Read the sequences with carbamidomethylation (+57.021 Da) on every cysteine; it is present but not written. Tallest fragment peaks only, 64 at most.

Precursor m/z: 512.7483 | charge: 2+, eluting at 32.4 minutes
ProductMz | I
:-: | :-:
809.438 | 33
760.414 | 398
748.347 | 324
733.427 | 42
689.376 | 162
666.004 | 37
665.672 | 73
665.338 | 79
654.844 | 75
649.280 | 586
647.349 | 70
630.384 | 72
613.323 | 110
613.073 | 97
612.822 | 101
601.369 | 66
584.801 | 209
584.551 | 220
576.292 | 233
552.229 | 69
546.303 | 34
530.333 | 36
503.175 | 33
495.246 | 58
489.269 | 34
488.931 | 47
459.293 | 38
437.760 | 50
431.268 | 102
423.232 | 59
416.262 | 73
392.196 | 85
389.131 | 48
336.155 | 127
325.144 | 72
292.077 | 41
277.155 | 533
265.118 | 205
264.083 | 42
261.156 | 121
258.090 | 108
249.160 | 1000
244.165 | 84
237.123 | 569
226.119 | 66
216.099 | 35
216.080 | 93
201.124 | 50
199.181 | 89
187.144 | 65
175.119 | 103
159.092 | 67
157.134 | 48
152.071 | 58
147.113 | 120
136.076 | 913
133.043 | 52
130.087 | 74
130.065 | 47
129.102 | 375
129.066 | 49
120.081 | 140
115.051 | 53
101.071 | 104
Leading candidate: YIVPCMNK
Conf.: good, 90%
Other possibilities: none
Calculated mass: 1023.4882 Da
Explained intensity: 50%
Protein match: Egl nine homolog 1 (EGLN1, Q9GZT9)
Location: 197-204
Protein's organism: Homo sapiens
Identified fragments: 249.160 a2; 136.076 imm Y; 649.280 y5; 277.155 b2; 129.102 y1-H2O; 748.347 y6; 261.156 y2; 147.113 y1; 258.090 internal PC; 392.196 y3; 130.087 y1-NH3; 325.144 y5++; 552.229 y4; 133.043 imm C(cam); 389.131 internal PCM; 264.083 internal CM-CO; 292.077 internal CM; 503.175 internal PCMN

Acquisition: Source organism: Homo sapiens. Recorded for this sample: strain: HEK293T; medium: DMEM with 10% fetal calf serum and 2 mM glutamine; method: Q Exactive, HCD, label-free. Fragmentation type: HCD.